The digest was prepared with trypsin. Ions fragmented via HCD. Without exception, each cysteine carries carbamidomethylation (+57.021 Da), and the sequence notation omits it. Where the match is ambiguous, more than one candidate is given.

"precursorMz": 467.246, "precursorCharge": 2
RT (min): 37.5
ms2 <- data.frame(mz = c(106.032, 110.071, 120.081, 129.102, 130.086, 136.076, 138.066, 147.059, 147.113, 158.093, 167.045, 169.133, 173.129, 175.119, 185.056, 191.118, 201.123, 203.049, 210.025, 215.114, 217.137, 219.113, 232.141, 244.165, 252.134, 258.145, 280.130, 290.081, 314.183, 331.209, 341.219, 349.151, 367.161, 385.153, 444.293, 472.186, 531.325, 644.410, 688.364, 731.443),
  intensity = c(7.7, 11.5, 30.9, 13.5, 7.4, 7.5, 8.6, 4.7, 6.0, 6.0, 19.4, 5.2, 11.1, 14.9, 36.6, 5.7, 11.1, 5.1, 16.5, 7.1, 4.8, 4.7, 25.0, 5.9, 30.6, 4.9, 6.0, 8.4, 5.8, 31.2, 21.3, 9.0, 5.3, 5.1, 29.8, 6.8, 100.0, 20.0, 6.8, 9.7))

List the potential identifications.
[+42.0106]-CSLSLVGR, probability 99%

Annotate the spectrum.
y1 +R	175.119
y2 +G	232.141
y3 +V	331.209
y4 +L	444.293
y5 +S	531.325
y6 +L	644.410
y7 +S	731.443
b1 +[+42.0106]-C	203.049
b2 +S	290.081
y1-NH3	158.093
y2-NH3	215.114
y3-NH3	314.183
b3-H2O	385.153
b4-H2O	472.186
SL-CO internal	173.129
SL internal	201.123

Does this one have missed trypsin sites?
Zero.